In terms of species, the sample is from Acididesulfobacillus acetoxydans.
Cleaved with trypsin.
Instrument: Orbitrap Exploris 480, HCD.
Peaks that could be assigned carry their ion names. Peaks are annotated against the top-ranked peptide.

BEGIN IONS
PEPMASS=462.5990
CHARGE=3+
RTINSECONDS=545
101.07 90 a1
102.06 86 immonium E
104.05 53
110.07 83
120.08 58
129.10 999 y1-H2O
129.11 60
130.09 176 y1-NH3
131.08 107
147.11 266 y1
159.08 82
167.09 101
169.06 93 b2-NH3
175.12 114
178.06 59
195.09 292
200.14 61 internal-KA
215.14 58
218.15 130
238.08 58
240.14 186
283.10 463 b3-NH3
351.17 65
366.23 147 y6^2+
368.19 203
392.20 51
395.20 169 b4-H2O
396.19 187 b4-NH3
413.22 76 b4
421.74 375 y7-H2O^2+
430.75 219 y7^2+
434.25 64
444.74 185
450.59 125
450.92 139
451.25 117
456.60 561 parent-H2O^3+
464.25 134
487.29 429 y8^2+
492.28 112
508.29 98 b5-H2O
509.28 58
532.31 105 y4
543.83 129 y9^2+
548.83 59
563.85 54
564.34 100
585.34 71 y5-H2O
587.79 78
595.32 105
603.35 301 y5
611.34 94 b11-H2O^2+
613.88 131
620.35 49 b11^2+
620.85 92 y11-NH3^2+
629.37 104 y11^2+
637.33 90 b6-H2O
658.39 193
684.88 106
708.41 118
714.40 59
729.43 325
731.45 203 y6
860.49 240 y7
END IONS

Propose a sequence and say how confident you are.
QGNLIEKAEQKK 0.99

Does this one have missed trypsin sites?
2 missed: after K7 and K11.